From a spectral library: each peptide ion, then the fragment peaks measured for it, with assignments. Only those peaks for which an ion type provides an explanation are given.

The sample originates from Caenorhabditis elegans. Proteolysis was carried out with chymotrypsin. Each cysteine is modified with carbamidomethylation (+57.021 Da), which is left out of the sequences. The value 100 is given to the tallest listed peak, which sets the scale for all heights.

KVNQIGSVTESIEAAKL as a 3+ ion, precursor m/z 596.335
<mz>200.1394</mz><i>40</i> [AK internal]
<mz>203.1028</mz><i>26</i> [TE-28 internal]
<mz>231.0975</mz><i>27</i> [TE internal]
<mz>243.1091</mz><i>28</i> [NQ internal]
<mz>243.1341</mz><i>16</i> [IE internal]
<mz>260.1972</mz><i>79</i> [y(2)]
<mz>272.1241</mz><i>13</i> [EAA internal]
<mz>300.1193</mz><i>15</i> [TES-18 internal]
<mz>312.1557</mz><i>15</i> [VTE-18 internal]
<mz>314.1713</mz><i>16</i> [IEA internal]
<mz>318.1299</mz><i>14</i> [TES internal]
<mz>330.1662</mz><i>24</i> [VTE internal]
<mz>331.2342</mz><i>32</i> [y(3)]
<mz>356.1929</mz><i>15</i> [NQI internal]
<mz>401.2030</mz><i>19</i> [SIEA internal]
<mz>402.2715</mz><i>44</i> [y(4)]
<mz>453.2460</mz><i>21</i> [b(4)-17]
<mz>470.2729</mz><i>38</i> [b(4)]
<mz>513.3035</mz><i>31</i> [y(5)-18]
<mz>531.3141</mz><i>72</i> [y(5)]
<mz>566.3303</mz><i>14</i> [b(5)-17]
<mz>583.3568</mz><i>35</i> [b(5)]
<mz>640.3779</mz><i>32</i> [b(6)]
<mz>644.3981</mz><i>31</i> [y(6)]
<mz>709.3992</mz><i>67</i> [b(7)-18]
<mz>727.4103</mz><i>100</i> [b(7)]
<mz>731.4299</mz><i>76</i> [y(7)]
<mz>798.4850</mz><i>16</i> [a(8)]
<mz>808.4673</mz><i>21</i> [b(8)-18]
<mz>826.4785</mz><i>66</i> [b(8)]
<mz>842.4612</mz><i>14</i> [y(8)-18]
<mz>860.4730</mz><i>50</i> [y(8)]
<mz>909.5157</mz><i>34</i> [b(9)-18]
<mz>927.5256</mz><i>38</i> [b(9)]
<mz>961.5200</mz><i>52</i> [y(9)]
<mz>1056.5665</mz><i>14</i> [b(10)]
<mz>1125.5879</mz><i>46</i> [b(11)-18]
<mz>1143.5964</mz><i>20</i> [b(11)]
Certainty: high, 99%

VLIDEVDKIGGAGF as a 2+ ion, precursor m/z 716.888
<mz>166.0862</mz><i>27</i> [y(1)]
<mz>171.1127</mz><i>10</i> [IG internal]
<mz>185.1648</mz><i>100</i> [a(2)]
<mz>199.1810</mz><i>14</i> [LI-28 internal]
<mz>213.1597</mz><i>100</i> [b(2)]
<mz>223.1075</mz><i>27</i> [y(2)]
<mz>227.1760</mz><i>10</i> [LI internal]
<mz>228.1341</mz><i>10</i> [IGG internal]
<mz>229.1184</mz><i>32</i> [ID internal]
<mz>244.1292</mz><i>30</i> [DK internal]
<mz>245.0770</mz><i>22</i> [DE internal]
<mz>342.2029</mz><i>12</i> [LID internal]
<mz>344.1457</mz><i>21</i> [DEV internal]
<mz>357.2156</mz><i>12</i> [DKI internal]
<mz>358.1617</mz><i>22</i> [IDE internal]
<mz>457.2309</mz><i>10</i> [IDEV internal]
<mz>459.1713</mz><i>12</i> [DEVD internal]
<mz>649.3679</mz><i>18</i> [y(7)]
<mz>764.3932</mz><i>30</i> [y(8)]
<mz>863.4621</mz><i>27</i> [y(9)]
<mz>992.5080</mz><i>18</i> [y(10)]
<mz>1107.5327</mz><i>48</i> [y(11)]
<mz>1220.6096</mz><i>16</i> [y(12)]
Certainty: high, 99%

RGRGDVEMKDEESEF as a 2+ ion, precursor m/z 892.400
<mz>217.0817</mz><i>17</i> [ES internal]
<mz>245.0766</mz><i>12</i> [DE internal]
<mz>277.1184</mz><i>11</i> [y(2)-18]
<mz>370.2312</mz><i>18</i> [b(3)]
<mz>525.2532</mz><i>32</i> [b(5)-17]
<mz>542.2792</mz><i>33</i> [b(5)]
<mz>563.7758</mz><i>17</i> [b(10)-18^2]
<mz>753.3646</mz><i>44</i> [b(7)-17]
<mz>770.3911</mz><i>21</i> [b(7)]
<mz>883.3901</mz><i>18</i> [precursor-18^2]
<mz>901.4315</mz><i>25</i> [b(8)]
<mz>1012.4994</mz><i>21</i> [b(9)-17]
<mz>1029.5286</mz><i>37</i> [b(9)]
<mz>1127.5332</mz><i>51</i> [b(10)-17]
<mz>1144.5535</mz><i>100</i> [b(10)]
<mz>1256.5740</mz><i>16</i> [b(11)-17]
<mz>1273.5944</mz><i>21</i> [b(11)]
<mz>1374.6434</mz><i>15</i> [a(12)]
<mz>1385.6196</mz><i>15</i> [b(12)-17]
<mz>1402.6383</mz><i>22</i> [b(12)]
<mz>1471.6647</mz><i>11</i> [b(13)-18]
<mz>1489.6729</mz><i>12</i> [b(13)]
<mz>1590.7188</mz><i>12</i> [a(14)]
<mz>1618.7150</mz><i>28</i> [b(14)]
Certainty: high, 99%

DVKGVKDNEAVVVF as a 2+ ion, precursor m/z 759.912
<mz>166.0865</mz><i>21</i> [y(1)]
<mz>171.1494</mz><i>24</i> [VV-28 internal]
<mz>187.1079</mz><i>40</i> [a(2)]
<mz>199.1443</mz><i>21</i> [VV internal]
<mz>215.1030</mz><i>13</i> [b(2)]
<mz>265.1551</mz><i>22</i> [y(2)]
<mz>400.2203</mz><i>13</i> [b(4)]
<mz>471.2940</mz><i>10</i> [a(5)]
<mz>499.2891</mz><i>37</i> [b(5)]
<mz>985.4971</mz><i>18</i> [b(9)]
<mz>1028.5403</mz><i>24</i> [a(10)]
<mz>1039.5068</mz><i>39</i> [b(10)-17]
<mz>1056.5348</mz><i>87</i> [b(10)]
<mz>1127.6086</mz><i>59</i> [a(11)]
<mz>1137.5939</mz><i>12</i> [b(11)-18]
<mz>1155.6033</mz><i>100</i> [b(11)]
<mz>1226.6768</mz><i>14</i> [a(12)]
<mz>1254.6708</mz><i>23</i> [b(12)]
Certainty: high, 99%

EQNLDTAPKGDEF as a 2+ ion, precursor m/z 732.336
<mz>166.0861</mz><i>9</i> [y(1)]
<mz>200.1392</mz><i>14</i> [NL-28 internal]
<mz>217.0811</mz><i>4</i> [DT internal]
<mz>226.1549</mz><i>42</i> [PK internal]
<mz>228.1343</mz><i>10</i> [NL internal]
<mz>240.0979</mz><i>35</i> [b(2)-18]
<mz>245.0773</mz><i>5</i> [DE internal]
<mz>258.1085</mz><i>17</i> [b(2)]
<mz>277.1176</mz><i>4</i> [y(2)-18]
<mz>343.1611</mz><i>5</i> [NLD internal]
<mz>354.1411</mz><i>51</i> [b(3)-18]
<mz>355.1243</mz><i>6</i> [b(3)-17]
<mz>372.1513</mz><i>7</i> [b(3)]
<mz>398.2034</mz><i>20</i> [PKGD internal]
<mz>467.2256</mz><i>6</i> [b(4)-18]
<mz>527.2466</mz><i>20</i> [PKGDE internal]
<mz>595.2731</mz><i>15</i> [y(5)]
<mz>674.3144</mz><i>12</i> [y(6)-18]
<mz>692.3260</mz><i>100</i> [y(6)]
<mz>763.3626</mz><i>18</i> [y(7)]
<mz>864.4097</mz><i>12</i> [y(8)]
<mz>961.4310</mz><i>5</i> [y(9)-18]
<mz>979.4396</mz><i>18</i> [y(9)]
<mz>1092.5221</mz><i>6</i> [y(10)]
<mz>1206.5690</mz><i>8</i> [y(11)]
Certainty: high, 99%